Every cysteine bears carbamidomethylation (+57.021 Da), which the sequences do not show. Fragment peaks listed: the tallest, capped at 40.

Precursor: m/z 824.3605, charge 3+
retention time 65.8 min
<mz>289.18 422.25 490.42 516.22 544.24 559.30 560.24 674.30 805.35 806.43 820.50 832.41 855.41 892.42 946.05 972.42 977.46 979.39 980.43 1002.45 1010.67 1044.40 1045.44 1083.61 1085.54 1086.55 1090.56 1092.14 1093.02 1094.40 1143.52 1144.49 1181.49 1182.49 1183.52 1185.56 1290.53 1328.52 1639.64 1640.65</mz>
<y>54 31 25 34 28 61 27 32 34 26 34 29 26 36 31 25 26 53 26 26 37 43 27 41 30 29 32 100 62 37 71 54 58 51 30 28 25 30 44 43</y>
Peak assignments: y3 +FQK at 422.25 | y4 +H at 559.30 | y5 +D at 674.30 | y6 +M at 805.35 | y7 +S at 892.42 | y8 +S at 979.39 | y8 2+ at 490.42 | y9 +D at 1094.40 | y10 +S at 1181.49 | y11 +F at 1328.52 | y14 +PDV at 1639.64 | y14 2+ at 820.50 | y16 2+ +NH at 946.05 | y17 2+ +E at 1010.67 | y18 2+ +Y at 1092.14 | b2 +(+27.99)-FI at 289.18 | b6 at 832.41 | b8 +PD at 1044.40 | b9 +V at 1143.52 | b10 +F at 1290.53 | y4 M+1 at 560.24 | y8 M+1 at 980.43 | b8 M+1 at 1045.44 | b9 M+1 at 1144.49 | y10 M+1 at 1182.49 | y14 M+1 at 1640.65
Leading candidate: (+27.99)-FIYENHPDVFSDSSMDHFQK
Confidence: 75%
Neutral mass: 2470.060 Da

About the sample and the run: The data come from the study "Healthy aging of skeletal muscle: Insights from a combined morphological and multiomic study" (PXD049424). The sample originates from Homo sapiens. Sample details: material: skeletal muscle biopsy; clinical group: healthy (no neuromuscular disorder); extract: whole tissue protein lysate, tryptic digest. Proteins were digested with trypsin. The measurements used Orbitrap Fusion Lumos as the mass spectrometer and HCD for fragmentation. MS2 resolution: low (0.5 m/z tolerance).